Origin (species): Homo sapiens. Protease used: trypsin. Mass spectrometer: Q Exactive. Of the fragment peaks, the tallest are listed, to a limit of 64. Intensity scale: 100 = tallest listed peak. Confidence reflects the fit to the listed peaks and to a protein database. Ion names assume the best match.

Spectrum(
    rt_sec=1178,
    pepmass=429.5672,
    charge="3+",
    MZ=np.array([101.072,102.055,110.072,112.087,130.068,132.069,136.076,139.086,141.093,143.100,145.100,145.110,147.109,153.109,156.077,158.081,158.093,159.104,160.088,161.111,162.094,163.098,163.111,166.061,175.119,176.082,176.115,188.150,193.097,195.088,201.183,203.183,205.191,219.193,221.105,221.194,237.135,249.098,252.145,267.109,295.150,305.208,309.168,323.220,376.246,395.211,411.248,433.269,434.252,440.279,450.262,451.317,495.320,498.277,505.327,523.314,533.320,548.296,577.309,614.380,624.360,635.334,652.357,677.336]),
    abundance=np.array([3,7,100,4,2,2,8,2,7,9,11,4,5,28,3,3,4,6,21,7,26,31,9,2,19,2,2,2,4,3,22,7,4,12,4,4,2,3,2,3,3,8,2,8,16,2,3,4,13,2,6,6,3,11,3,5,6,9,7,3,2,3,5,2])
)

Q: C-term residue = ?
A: Residue: arginine (R).

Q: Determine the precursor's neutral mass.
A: Result 1285.680 Da; calc: (m/z − 1.00728) × 3.

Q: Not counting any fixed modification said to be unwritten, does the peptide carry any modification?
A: Yes. Reportable: an iTRAQ 8-plex tag on the N-terminus.

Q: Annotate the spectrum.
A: 175.119 y1+ +R | 411.248 y3+ +VH | 498.277 y4+ +S | 635.334 y5+ +H | 376.246 b1+ +(+304.21)-A | 523.314 b2+ +F | 652.357 b3+ +E | 395.211 b4++ +H | 158.093 y1-NH3+ | 295.150 y2-NH3+ | 309.168 y5-H2O++ | 495.320 a2+ | 624.360 a3+ | 102.055 immonium E | 110.072 immonium H | 112.087 immonium R-NH3 | 305.208 whole tag

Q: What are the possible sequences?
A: (+304.21)-AFEHSVHR
Conf.: firm, 99%

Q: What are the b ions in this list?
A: b1, b2, b3 and b4.

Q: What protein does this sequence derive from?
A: 5'-nucleotidase (NT5E, P21589), residues 434 to 441.

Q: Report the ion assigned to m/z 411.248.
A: m/z 411.248 is due to y3+, that is, the last 3 residues (VHR), charge 1+.